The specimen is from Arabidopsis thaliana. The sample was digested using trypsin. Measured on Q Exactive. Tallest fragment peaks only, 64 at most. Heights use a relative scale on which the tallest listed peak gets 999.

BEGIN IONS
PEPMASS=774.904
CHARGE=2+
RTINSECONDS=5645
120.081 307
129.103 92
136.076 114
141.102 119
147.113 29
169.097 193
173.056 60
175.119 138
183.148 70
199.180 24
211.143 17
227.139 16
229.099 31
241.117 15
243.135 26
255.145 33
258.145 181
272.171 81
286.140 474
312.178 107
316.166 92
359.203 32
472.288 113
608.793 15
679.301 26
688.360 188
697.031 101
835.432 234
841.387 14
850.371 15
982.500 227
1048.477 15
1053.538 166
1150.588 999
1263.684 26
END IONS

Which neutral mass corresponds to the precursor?
1547.793 Da, where the mass equals 2 times (m/z − 1.00728).

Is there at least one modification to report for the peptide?
Nope.

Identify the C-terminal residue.
It is arginine (R).

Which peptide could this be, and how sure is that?
DGLLPAFFSEISPR (0.99)

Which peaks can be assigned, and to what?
{"y1": 175.119, "y2": 272.171, "y3": 359.203, "y4": 472.288, "y6": 688.360, "y7": 835.432, "y8": 982.500, "y9": 1053.538, "y10": 1150.588, "y11": 1263.684, "b2": 173.056, "b3": 286.140, "y2-NH3": 255.145, "a3": 258.145, "int. PA-CO": 141.102, "int. PA": 169.097, "int. LP-CO": 183.148, "int. LP": 211.143, "int. EI": 243.135, "int. PAF": 316.166, "imm. F": 120.081}

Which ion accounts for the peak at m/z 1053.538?
The signal at m/z 1053.538 corresponds to y9, namely the last 9 residues (AFFSEISPR), charge 1+.